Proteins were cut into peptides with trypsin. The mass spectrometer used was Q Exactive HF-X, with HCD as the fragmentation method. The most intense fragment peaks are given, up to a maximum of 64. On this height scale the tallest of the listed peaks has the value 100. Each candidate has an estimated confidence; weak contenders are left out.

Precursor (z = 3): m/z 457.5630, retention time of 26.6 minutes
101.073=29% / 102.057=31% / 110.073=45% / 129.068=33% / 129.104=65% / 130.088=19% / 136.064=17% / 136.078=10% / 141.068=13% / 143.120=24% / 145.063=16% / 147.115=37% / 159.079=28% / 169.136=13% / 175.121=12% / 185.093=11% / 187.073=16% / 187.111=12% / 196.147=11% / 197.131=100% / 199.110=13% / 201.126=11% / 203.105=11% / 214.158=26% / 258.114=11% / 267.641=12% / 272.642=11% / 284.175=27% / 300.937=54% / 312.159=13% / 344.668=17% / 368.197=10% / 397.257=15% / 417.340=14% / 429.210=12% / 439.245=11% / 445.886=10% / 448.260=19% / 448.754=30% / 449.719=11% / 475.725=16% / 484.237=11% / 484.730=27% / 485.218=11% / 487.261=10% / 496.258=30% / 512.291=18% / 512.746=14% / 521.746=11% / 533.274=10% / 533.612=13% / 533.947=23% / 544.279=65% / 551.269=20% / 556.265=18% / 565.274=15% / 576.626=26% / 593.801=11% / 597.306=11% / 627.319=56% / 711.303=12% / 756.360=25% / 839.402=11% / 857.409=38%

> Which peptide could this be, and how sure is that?
QISGQTEDDLHK
ID confidence: 99%

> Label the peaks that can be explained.
101.073: a1
102.057: immonium E
110.073: immonium H
129.104: y1-H2O
130.088: y1-NH3
147.115: y1
214.158: a2
284.175: y2
312.159: b3-NH3
368.197: b4-H2O
397.257: y3
429.210: y7++
484.237: y8-H2O++
484.730: y8-NH3++
496.258: b5-H2O
512.291: y4
512.746: y9-H2O++
521.746: y9++
556.265: y10-H2O++
565.274: y10++
597.306: b6-H2O
627.319: y5
756.360: y6
839.402: y7-H2O
857.409: y7

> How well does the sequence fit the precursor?
Expected m/z 457.5564; deviation +14.4 ppm.